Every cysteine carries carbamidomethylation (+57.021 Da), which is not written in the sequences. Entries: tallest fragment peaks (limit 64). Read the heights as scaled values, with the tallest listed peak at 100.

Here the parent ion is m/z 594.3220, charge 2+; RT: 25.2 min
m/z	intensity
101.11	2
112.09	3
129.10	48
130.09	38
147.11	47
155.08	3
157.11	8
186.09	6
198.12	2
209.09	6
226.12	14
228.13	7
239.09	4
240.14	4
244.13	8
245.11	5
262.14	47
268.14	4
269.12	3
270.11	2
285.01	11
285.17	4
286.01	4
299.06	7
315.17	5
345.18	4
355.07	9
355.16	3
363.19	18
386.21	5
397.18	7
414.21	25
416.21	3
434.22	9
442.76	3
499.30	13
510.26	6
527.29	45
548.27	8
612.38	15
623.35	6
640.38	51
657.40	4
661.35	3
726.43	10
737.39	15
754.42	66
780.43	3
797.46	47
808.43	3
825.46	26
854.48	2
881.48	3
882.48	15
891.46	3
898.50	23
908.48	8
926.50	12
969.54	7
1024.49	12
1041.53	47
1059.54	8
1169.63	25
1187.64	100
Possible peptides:
  RQEILNATDK (prob. 99%)
Formula: C49H86N16O18
Bonds covered: 8 of 9
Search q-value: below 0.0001
Neutral mass: 1186.629 Da
Order not shown by the fragments: R1-Q2
Fragment annotation:
- 101.11: immonium K
- 112.09: immonium R-NH3
- 129.10: y1-H2O
- 130.09: y1-NH3
- 147.11: y1
- 186.09: int NA
- 228.13: int LN
- 244.13: y2-H2O
- 245.11: y2-NH3
- 262.14: y2
- 268.14: b2-NH3
- 285.17: b2
- 345.18: y3-H2O
- 363.19: y3
- 386.21: a3
- 397.18: b3-NH3
- 414.21: b3
- 416.21: y4-H2O
- 434.22: y4
- 499.30: a4
- 510.26: b4-NH3
- 527.29: b4
- 548.27: y5
- 612.38: a5
- 623.35: b5-NH3
- 640.38: b5
- 661.35: y6
- 726.43: a6
- 737.39: b6-NH3
- 754.42: b6
- 797.46: a7
- 808.43: b7-NH3
- 825.46: b7
- 898.50: a8
- 908.48: b8-H2O
- 926.50: b8
- 1024.49: b9-NH3
- 1041.53: b9
- 1187.64: parent

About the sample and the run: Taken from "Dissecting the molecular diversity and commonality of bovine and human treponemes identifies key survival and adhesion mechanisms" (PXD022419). Digestion: trypsin. Instrument = Q Exactive.